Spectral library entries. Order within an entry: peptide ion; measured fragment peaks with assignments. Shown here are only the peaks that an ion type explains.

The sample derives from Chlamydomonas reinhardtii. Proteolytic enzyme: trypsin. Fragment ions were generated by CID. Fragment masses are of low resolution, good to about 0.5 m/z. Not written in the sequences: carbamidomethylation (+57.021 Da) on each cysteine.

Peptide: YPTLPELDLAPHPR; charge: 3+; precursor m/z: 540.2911
    254.03	216 [y4++ or y2-H2O]
    345.74	74 [y6++]
    409.53	126 [y3]
    475.46	126 [b4]
    476.51	54 [b4 iso1]
    486.43	582 [y13+++]
    488.32	53 [y4-H2O]
    506.41	1000 [y4]
    507.39	232 [y4 iso1]
    572.87	565 [y10++]
    577.35	166 [y5]
    629.56	155 [y11++]
    671.06	123 [y12-H2O++]
    674.59	67 [b12++]
    680.11	497 [y12++]
    690.40	58 [y6]
    701.31	71 [b6]
    728.59	173 [y13++]
    929.48	321 [b8]
    930.45	167 [b8 iso1]
    1042.57	128 [b9]
    1043.53	70 [b9 iso1]
Reliability: firm

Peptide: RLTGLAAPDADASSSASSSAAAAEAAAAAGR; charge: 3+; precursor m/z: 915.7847
    374.23	188 [y4]
    445.20	237 [y5]
    516.27	261 [y6]
    587.35	244 [y7]
    683.45	131 [b7]
    716.43	469 [y8]
    717.39	139 [y8 iso1]
    734.04	164 [b16-H2O++]
    786.50	182 [b17++]
    787.44	528 [y9]
    788.45	233 [y9 iso1]
    858.49	422 [y10]
    859.49	193 [y10 iso1]
    864.65	241 [b19-H2O++]
    895.41	131 [b9]
    929.49	350 [y11]
    930.52	211 [y11 iso1]
    944.66	375 [b21++]
    980.18	540 [b22++]
    1000.60	192 [y12]
    1001.70	136 [y12 iso1]
    1015.77	554 [b23++]
    1080.31	488 [b24++]
    1087.59	155 [y13]
    1115.80	599 [b25++]
    1142.27	188 [b26-H2O++]
    1151.36	970 [b26++]
    1177.76	169 [b27-H2O++]
    1186.78	1000 [b27++]
    1222.38	776 [b28++]
    1257.90	696 [b29++]
Reliability: firm